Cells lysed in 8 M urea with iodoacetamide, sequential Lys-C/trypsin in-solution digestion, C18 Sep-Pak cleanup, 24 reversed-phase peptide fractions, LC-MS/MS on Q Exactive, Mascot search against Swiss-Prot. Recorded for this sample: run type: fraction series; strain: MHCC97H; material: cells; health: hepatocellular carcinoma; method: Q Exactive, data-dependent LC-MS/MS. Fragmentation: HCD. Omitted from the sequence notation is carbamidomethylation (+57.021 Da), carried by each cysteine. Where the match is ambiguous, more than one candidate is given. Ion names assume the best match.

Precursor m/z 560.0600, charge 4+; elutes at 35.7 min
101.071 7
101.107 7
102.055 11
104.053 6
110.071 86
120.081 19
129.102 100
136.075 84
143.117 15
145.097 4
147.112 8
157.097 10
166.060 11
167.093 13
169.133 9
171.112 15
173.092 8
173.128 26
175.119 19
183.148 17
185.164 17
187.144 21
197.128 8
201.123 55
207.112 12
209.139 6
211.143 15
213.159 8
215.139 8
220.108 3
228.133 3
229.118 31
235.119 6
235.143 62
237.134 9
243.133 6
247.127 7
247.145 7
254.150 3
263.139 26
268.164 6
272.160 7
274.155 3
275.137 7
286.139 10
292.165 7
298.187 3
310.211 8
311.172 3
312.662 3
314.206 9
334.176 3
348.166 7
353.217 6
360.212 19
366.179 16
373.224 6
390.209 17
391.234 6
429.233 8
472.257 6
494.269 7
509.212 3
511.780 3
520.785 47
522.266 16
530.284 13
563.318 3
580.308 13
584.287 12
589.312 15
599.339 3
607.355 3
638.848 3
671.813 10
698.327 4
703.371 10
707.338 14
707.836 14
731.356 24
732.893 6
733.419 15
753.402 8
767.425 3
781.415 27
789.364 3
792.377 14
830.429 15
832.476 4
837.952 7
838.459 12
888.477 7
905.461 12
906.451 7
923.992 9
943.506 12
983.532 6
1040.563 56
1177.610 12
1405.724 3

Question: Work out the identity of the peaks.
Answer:
584.287,y5
731.356,y6 +F
366.179,y6++
830.429,y7 +V
943.506,y8 +L
472.257,y8++
1040.563,y9 +P
520.785,y9++
1177.610,y10 +H
589.312,y10++
638.848,y11++ +V
1405.724,y12 +E
703.371,y12++
781.415,y14++ +GV
837.952,y15++ +L
888.477,y16++ +T
923.992,y17++ +A
292.165,b2 +KY
391.234,b3 +V
563.318,b5 +AT
733.419,b7 +LG
599.339,b11++
511.780,y9-H2O++
580.308,y10-H2O++
274.155,b2-H2O
275.137,b2-NH3
373.224,b3-H2O
101.107,a1
254.150,int(VAT-H2O)
272.160,int(VAT)
286.139,int(GVE)
310.211,int(PLV)
334.176,int(YVA)
102.055,imm(E)
110.071,imm(H)
120.081,imm(F)
136.075,imm(Y)
838.459,y15++ M+1

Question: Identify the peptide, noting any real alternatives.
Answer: KYVATLGVEVHPLVFHTNRG
Match probability: 0.99
Competing matches: none close

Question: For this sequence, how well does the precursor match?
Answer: The deviation from the calculated m/z of 560.0602 is -0.3 ppm.